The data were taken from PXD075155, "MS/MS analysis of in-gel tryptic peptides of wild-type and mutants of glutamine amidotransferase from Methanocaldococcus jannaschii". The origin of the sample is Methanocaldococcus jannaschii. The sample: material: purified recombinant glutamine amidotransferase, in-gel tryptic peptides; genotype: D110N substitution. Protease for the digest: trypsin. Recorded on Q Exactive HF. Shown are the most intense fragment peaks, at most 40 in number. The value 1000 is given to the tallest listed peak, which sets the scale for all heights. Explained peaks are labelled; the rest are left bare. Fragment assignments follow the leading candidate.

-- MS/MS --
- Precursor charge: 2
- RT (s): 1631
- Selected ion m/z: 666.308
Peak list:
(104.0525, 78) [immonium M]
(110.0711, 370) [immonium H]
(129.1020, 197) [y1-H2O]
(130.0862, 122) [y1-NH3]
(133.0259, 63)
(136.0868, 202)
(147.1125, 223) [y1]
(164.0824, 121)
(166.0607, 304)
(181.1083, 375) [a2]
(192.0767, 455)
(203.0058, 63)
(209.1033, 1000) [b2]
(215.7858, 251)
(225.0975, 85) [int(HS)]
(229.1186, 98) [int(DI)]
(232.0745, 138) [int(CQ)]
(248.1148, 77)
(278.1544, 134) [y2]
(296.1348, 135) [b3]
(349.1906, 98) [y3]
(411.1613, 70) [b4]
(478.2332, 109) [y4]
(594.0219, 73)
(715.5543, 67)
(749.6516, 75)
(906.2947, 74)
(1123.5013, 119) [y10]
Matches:
1. AHSDICQVEAMK (almost certain, 99%)
Modifications: none; Formula: C54H90N16O19S2; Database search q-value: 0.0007; Source protein: GMP synthase [glutamine-hydrolyzing] subunit A (guaAA, Q58970); Position in protein: 140-151; Species: Methanocaldococcus jannaschii; Measured neutral mass: 1330.601 Da; Order taken from the database: A1-H2, I5-V8